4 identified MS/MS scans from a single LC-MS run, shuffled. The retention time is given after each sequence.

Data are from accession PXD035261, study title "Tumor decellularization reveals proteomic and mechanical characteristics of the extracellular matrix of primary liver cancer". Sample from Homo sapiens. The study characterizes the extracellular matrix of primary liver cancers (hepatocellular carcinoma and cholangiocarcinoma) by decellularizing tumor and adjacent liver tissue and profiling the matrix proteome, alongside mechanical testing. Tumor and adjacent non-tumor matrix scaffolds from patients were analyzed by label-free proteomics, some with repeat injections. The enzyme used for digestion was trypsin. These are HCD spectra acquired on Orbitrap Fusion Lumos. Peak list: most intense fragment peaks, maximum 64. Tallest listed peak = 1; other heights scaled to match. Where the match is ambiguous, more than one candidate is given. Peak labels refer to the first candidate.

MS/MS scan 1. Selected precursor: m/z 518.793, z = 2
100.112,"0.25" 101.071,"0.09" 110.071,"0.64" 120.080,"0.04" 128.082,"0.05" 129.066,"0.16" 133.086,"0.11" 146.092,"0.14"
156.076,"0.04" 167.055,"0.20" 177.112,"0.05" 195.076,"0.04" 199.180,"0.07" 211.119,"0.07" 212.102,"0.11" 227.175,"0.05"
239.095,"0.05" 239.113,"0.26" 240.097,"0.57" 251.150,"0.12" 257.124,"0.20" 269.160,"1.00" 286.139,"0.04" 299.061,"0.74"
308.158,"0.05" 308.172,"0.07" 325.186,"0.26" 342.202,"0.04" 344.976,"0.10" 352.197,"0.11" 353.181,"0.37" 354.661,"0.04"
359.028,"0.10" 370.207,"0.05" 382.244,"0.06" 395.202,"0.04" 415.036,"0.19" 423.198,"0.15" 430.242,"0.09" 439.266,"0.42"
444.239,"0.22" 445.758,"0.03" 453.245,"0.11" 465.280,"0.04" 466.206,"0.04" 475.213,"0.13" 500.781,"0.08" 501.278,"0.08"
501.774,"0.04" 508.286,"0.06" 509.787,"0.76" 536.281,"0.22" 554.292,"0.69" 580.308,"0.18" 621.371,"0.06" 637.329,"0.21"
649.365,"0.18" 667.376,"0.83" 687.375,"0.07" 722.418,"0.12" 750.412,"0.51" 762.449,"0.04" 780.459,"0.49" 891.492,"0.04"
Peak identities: 101.071 (a1), 110.071 (Imm-H), 199.180 (int IL-28), 227.175 (int IL), 239.113 (b2-18), 240.097 (b2-17), 251.150 (y2-18), 257.124 (b2), 269.160 (y2), 286.139 (int LDG), 308.172 (int GLH), 325.186 (y6-18^2), 342.202 (int ILD), 352.197 (b3-18), 353.181 (b3-17), 370.207 (b3), 382.244 (y3), 423.198 (int DGLH), 439.266 (y4), 444.239 (b8-18^2), 445.758 (y8-18^2), 453.245 (b8^2), 465.280 (b4-18), 509.787 (prec-18^2), 536.281 (y5-18), 554.292 (y5), 580.308 (b5-18), 637.329 (b6-18), 649.365 (y6-18), 667.376 (y6), 750.412 (b7-18), 762.449 (y7-18), 780.459 (y7), 891.492 (y8-17)
Assignment: QQILDGLHL
Confidence: 0.99
RT: 48.6 min

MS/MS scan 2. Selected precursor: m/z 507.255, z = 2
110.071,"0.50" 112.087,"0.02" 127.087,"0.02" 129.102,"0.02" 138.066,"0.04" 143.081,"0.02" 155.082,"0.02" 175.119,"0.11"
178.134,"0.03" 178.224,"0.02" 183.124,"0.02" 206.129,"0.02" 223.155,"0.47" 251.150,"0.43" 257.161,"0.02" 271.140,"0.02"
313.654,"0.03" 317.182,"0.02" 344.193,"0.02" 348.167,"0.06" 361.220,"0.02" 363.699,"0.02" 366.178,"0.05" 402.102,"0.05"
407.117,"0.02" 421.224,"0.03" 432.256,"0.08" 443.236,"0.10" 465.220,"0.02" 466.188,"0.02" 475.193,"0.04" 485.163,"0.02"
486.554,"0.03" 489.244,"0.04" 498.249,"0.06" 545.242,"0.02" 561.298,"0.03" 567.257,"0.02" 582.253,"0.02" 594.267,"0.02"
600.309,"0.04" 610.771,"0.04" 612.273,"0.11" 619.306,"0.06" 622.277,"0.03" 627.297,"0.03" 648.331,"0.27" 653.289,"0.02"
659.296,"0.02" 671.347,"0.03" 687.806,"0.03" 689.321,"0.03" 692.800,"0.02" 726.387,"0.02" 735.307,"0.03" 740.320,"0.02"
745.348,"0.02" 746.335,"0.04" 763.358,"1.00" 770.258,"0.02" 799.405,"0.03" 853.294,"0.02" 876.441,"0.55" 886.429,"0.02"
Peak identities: 110.071 (Imm-H), 112.087 (Imm-R-17), 175.119 (y1), 223.155 (a2), 251.150 (b2), 257.161 (y2-17), 344.193 (y3-17), 348.167 (b3-18), 361.220 (y3), 366.178 (b3), 432.256 (y4), 498.249 (prec-18^2), 561.298 (y5), 582.253 (b5), 648.331 (y6), 653.289 (b6), 740.320 (b7), 745.348 (y7-18), 746.335 (y7-17), 763.358 (y7), 876.441 (y8)
Assignment: HLDSEASVR
Confidence: 0.99
RT: 18.4 min

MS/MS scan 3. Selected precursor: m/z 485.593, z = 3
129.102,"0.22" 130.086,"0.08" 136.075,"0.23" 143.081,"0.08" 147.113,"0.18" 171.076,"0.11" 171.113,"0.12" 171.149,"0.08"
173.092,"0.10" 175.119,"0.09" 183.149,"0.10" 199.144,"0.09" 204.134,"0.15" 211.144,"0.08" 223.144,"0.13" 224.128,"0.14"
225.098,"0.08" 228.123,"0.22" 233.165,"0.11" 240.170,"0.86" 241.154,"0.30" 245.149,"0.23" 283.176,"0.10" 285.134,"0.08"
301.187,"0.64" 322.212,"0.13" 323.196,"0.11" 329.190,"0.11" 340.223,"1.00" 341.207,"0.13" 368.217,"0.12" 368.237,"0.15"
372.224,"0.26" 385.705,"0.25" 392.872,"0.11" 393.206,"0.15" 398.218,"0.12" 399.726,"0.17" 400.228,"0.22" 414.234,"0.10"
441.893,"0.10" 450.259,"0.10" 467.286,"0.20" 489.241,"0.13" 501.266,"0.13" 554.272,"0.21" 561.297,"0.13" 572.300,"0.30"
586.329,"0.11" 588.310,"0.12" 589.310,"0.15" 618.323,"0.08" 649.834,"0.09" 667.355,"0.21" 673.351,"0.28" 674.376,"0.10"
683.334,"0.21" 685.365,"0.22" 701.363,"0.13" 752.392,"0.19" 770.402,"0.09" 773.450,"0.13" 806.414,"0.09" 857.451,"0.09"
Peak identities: 129.102 (y1-18), 130.086 (y1-17), 147.113 (y1), 204.134 (y2), 233.165 (a2), 283.176 (y3-18), 301.187 (y3), 372.224 (y4), 385.705 (y8^2), 398.218 (b3), 501.266 (y5), 554.272 (b5-18), 572.300 (y6), 667.355 (b6-18), 673.351 (y7), 685.365 (b6), 752.392 (y8-18), 770.402 (y8)
Assignment: IFHSSLPTAEAPGK
Confidence: 0.99
RT: 31.1 min

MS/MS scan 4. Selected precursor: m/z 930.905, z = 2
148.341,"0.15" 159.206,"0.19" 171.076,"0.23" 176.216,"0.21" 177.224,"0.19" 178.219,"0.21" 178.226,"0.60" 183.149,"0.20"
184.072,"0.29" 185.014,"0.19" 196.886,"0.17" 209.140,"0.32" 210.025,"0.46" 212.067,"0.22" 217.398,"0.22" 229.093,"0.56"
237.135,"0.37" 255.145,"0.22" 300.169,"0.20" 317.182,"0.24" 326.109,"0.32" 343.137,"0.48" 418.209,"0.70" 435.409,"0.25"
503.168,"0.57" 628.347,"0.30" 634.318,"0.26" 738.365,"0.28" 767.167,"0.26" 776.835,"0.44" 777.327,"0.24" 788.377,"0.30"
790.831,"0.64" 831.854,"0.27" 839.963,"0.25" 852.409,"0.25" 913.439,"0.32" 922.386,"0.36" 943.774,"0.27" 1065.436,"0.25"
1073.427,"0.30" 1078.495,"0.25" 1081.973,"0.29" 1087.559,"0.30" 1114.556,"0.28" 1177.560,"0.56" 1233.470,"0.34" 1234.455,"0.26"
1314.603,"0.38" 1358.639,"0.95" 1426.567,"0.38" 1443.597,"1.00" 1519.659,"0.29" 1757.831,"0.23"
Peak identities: 209.140 (int HV-28), 212.067 (b2-17), 229.093 (b2), 237.135 (int HV), 326.109 (b3-17), 343.137 (b3), 418.209 (y3), 503.168 (b4), 628.347 (y5), 788.377 (y6), 790.831 (b13^2), 831.854 (b14-17^2), 922.386 (prec-17^2), 1073.427 (b9), 1233.470 (b10), 1358.639 (y11), 1426.567 (b12-17), 1443.597 (b12)
Assignment: NNNC(cam)PEKTDC(cam)PIHVY
Confidence: 0.99
RT: 31.0 min